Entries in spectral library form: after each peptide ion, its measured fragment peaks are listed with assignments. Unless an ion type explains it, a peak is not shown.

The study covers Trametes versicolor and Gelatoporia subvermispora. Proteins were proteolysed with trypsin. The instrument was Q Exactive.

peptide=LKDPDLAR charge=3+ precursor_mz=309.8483
158.092 206 y(1)-NH3
175.119 738 y(1)
179.109 35 b(3)++
185.091 54 internal DP-CO
213.086 71 internal DP
229.129 156 y(2)-NH3
242.186 62 b(2)
244.129 214 internal KD
246.156 999 y(2)
286.164 53 y(5)++
328.113 58 internal DPD
339.201 52 b(3)-H2O
357.213 308 b(3)
359.240 674 y(3)
399.212 38 y(7)-NH3++
456.208 81 internal KDPD
474.267 158 y(4)
553.310 156 y(5)-H2O
571.320 682 y(5)
686.347 78 y(6)
P(correct): 98%